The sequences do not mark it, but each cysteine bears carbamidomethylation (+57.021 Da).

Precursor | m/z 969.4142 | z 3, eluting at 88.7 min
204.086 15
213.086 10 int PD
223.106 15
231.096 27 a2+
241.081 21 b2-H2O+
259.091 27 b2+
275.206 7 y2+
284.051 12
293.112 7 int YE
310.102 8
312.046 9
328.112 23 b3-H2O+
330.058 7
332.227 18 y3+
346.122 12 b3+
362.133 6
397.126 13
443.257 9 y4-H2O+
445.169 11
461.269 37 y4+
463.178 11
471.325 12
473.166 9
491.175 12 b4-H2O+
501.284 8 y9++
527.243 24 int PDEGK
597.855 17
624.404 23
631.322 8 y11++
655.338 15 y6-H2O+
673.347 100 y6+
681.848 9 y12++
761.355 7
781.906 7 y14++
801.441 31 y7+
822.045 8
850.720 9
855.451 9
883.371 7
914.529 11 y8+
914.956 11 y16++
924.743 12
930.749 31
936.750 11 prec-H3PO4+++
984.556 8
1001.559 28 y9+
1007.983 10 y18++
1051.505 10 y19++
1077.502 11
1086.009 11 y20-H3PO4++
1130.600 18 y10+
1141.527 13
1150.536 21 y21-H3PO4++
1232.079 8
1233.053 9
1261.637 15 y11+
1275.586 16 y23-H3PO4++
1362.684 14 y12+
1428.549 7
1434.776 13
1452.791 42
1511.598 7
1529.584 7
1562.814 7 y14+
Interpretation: EESYES(ph)SGEHESLTMESLKPDEGKK - fairly confident, 90%; else EESYESS(ph)GEHESLTMESLKPDEGKK - doubtful, 10%
These differ only in where the modification sits.
PTMs: phosphorylation on S6 | Formula: C117H185N30O52PS | Calculated mass: 2905.2212 Da | Precursor error: -0.2 ppm | Intensity explained: 61% | Source protein: Microtubule-associated protein 2 (Map2, P15146) | Measured neutral mass: 2905.221 Da | Stretches of unproven order: Y4-S6, G8-E9, H10-E11, S12-L13, P20-D21

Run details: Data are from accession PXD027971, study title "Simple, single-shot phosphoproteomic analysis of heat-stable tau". The study's record names Macaca mulatta and Rattus norvegicus. Protease: trypsin. The instrument in this experiment was Q Exactive.